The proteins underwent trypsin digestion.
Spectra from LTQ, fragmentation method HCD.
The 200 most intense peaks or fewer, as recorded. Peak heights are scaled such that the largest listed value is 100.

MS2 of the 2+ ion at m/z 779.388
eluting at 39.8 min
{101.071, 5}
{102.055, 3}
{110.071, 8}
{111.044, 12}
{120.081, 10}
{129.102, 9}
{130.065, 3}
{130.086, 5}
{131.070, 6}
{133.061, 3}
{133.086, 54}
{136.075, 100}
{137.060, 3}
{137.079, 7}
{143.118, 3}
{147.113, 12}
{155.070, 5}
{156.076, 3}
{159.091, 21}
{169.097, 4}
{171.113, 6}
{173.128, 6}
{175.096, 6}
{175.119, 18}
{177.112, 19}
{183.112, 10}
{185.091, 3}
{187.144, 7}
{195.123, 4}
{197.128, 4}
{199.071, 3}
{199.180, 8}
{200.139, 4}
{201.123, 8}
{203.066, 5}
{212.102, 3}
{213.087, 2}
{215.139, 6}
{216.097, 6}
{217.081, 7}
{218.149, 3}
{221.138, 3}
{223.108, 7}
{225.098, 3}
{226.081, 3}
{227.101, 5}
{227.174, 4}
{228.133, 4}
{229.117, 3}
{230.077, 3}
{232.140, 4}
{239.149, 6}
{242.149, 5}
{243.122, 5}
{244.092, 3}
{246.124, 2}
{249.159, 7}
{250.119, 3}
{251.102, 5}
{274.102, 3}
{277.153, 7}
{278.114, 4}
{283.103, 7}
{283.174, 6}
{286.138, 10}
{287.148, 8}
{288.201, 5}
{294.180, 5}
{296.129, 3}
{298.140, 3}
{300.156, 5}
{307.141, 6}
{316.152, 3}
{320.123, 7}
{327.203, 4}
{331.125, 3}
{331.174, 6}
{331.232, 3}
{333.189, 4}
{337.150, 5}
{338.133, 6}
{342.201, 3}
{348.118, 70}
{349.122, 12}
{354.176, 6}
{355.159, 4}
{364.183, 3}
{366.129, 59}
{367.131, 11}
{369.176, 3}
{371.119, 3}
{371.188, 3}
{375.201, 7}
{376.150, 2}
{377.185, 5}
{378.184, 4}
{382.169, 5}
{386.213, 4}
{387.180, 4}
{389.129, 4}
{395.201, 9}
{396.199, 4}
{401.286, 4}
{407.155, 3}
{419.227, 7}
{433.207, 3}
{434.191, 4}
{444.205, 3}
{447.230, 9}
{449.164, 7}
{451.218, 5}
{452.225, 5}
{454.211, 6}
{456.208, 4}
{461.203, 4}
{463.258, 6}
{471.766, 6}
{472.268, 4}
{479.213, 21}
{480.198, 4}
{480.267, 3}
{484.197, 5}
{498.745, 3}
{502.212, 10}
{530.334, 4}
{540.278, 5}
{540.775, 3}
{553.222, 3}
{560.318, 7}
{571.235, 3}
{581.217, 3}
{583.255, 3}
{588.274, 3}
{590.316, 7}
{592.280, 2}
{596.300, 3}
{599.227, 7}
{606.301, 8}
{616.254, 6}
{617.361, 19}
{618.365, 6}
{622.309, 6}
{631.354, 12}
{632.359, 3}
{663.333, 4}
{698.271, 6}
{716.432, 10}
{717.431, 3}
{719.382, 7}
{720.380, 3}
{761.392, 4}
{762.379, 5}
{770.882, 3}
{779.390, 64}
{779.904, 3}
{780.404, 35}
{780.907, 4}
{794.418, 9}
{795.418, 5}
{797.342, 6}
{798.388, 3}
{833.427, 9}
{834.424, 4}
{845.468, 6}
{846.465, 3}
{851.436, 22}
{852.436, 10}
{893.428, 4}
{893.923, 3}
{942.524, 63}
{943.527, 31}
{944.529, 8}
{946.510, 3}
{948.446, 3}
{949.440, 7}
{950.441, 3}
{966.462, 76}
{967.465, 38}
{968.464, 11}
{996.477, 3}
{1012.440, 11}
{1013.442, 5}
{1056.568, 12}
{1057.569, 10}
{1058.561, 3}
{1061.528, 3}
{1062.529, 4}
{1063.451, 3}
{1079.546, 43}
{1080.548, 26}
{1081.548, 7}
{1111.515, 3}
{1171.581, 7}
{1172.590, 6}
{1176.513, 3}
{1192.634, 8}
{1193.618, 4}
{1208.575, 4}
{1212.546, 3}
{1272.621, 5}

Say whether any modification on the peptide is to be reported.
No.

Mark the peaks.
[(102.055, "immonium E"), (143.118, "a2"), (171.113, "b2"), (175.119, "y1"), (286.138, "b3"), (288.201, "y2"), (369.176, "b4-H2O"), (387.180, "b4"), (401.286, "y3"), (463.258, "y8-NH3++"), (471.766, "y8++"), (472.268, "y8++ isotope"), (484.197, "b5-H2O"), (502.212, "b5"), (530.334, "y4"), (599.227, "b6-NH3"), (616.254, "b6"), (617.361, "y5"), (618.365, "y5 isotope"), (716.432, "y6"), (717.431, "y6 isotope"), (770.882, "precursor-NH3++"), (779.390, "precursor++"), (845.468, "y7"), (846.465, "y7 isotope"), (942.524, "y8"), (943.527, "y8 isotope"), (944.529, "y8 2nd isotope"), (1056.568, "y9"), (1057.569, "y9 isotope"), (1171.581, "y10"), (1172.590, "y10 isotope"), (1272.621, "y11")]

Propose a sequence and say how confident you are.
LGDTDNPEVSELLR
Assignment confidence: confident, 99%

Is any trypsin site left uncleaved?
No site was missed.

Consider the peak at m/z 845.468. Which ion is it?
The ion observed at m/z 845.468 is y7. It represents the last 7 residues (EVSELLR), charge 1+.

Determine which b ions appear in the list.
b2, b3, b4, b5 and b6.

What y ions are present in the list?
y1, y2, y3, y4, y5, y6, y7, y8, y9, y10 and y11.